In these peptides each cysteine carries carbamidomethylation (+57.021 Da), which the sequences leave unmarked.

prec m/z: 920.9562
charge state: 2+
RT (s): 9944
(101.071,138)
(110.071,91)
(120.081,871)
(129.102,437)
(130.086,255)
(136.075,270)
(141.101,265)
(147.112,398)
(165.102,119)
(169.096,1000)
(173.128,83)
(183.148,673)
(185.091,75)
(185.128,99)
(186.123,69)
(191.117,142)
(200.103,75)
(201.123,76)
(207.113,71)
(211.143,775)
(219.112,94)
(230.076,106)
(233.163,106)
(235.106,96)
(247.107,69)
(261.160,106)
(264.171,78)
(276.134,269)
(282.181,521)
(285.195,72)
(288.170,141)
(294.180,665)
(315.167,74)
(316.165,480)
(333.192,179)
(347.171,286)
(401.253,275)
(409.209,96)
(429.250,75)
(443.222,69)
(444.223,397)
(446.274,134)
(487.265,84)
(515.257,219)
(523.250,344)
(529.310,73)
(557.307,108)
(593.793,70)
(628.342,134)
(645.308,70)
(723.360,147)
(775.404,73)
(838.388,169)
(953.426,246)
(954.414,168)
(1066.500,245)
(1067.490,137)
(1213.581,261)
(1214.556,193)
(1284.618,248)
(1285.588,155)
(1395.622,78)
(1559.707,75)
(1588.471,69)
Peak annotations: {"y1 +K": 147.112, "y2 +F": 294.180, "y3 +D": 409.209, "y4 +N": 523.250, "y6 +SI": 723.360, "y7 +D": 838.388, "y8 +D": 953.426, "y9 +I": 1066.500, "y10 +F": 1213.581, "y11 +A": 1284.618, "b2 +LP": 211.143, "b3 +A": 282.181, "b4 +F": 429.250, "b5 +Q": 557.307, "b6 +A": 628.342, "b7 +F": 775.404, "y1-H2O": 129.102, "y1-NH3": 130.086, "y12-NH3": 1395.622, "b3-H2O": 264.171, "a2": 183.148, "a4": 401.253, "a5": 529.310, "internal-PA-CO": 141.101, "internal-PA": 169.096, "internal-SI-CO": 173.128, "internal-AF-CO": 191.117, "internal-QA": 200.103, "internal-SI": 201.123, "internal-AF": 219.112, "internal-ND": 230.076, "internal-FI-CO": 233.163, "internal-FI": 261.160, "internal-FQ": 276.134, "internal-SIN": 315.167, "internal-PAF": 316.165, "internal-AFQ": 347.171, "internal-PAFQ": 444.223, "internal-PAFQA": 515.257, "immonium Q": 101.071, "immonium F": 120.081}
Putative peptide: LPAFQAFIDDSINDFK
ID confidence: 0.99
Modified residues: none
Formula: C86H125N19O26
Mass error: -3.5 ppm
Share of listed intensity explained: 81%
Bond coverage: 13 of 15
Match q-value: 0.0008
Source protein: V-type proton ATPase subunit D (DASC09_036970, A0AAV5QNI3)
Residues: 110-125
Measured neutral mass: 1839.898 Da

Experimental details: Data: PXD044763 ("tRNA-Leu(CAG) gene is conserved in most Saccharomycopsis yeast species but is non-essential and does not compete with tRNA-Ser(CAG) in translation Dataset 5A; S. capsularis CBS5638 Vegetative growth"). Sample origin: Saccharomycopsis capsularis. Sample details: strain: CBS5638; material: cells; time: 3 days (vegetative growth); medium: YPD agar. Peptides were produced with trypsin as the protease. Fragment spectra were generated by HCD and measured on Q Exactive.